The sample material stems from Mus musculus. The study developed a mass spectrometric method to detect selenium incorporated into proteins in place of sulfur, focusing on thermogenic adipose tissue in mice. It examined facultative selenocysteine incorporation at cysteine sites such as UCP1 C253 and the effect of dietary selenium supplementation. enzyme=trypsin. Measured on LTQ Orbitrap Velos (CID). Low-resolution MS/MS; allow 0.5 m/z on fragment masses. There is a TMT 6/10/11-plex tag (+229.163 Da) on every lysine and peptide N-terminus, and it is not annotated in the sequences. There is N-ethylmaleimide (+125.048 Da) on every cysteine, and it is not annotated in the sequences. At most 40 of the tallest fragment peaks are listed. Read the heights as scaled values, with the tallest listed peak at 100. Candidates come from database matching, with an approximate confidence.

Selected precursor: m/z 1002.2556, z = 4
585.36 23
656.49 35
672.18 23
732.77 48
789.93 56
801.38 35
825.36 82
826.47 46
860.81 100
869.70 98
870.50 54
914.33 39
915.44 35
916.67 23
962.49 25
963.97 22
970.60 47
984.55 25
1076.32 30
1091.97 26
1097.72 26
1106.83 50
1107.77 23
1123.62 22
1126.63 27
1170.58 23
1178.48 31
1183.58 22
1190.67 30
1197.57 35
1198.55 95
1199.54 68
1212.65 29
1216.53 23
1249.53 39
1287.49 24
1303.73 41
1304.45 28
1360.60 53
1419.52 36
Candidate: ETCLSGQYCTDIKVENLLATSLLEMDHNR isolated at M+1, probability 0.75 or another sequence or form, probability 0.25
Neutral mass: 4004.993 Da (M+1 peak)
Peak annotations:
| m/z | ion |
|---|---|
| 672.18 | y5 |
| 801.38 | y6 or b4 |
| 914.33 | y7 |
| 1076.32 | b13++ |
| 1106.83 | y17++ or y26+++ |
| 1216.53 | y28+++ |
| 1303.73 | b17++ |
| 1360.60 | b18++ |